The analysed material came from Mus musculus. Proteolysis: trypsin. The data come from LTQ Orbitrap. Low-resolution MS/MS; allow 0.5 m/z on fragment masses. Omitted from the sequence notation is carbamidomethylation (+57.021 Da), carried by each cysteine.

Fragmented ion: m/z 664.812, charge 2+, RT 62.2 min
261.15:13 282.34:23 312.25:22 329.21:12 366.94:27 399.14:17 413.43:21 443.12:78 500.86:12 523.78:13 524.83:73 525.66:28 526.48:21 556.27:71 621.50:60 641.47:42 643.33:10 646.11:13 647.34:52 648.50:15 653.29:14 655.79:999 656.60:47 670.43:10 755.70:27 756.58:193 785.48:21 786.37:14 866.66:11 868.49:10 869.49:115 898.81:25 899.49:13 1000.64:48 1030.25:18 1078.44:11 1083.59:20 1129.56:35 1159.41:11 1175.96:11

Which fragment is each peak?
y2 +EK(+6) (282.34); y3 +M (413.43); y5 +DL (641.47); y6 +D (756.58); y7 +L (869.49); y8 +M (1000.64); y9 +E (1129.56); b3-NH3 (312.25); b4-NH3 (443.12); b7-H2O (785.48); p-H2O++ (655.79)

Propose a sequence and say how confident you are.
{"QAEMLDDLMEK(+6)": "99%"}

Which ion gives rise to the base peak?
The signal at m/z 655.79 is annotated p-H2O++: the whole peptide after loss of water.

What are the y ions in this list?
y2, y3, y5, y6, y7, y8 and y9.

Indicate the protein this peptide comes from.
Adenylate kinase 2, mitochondrial (Ak2, Q9WTP6), residues 107 to 117.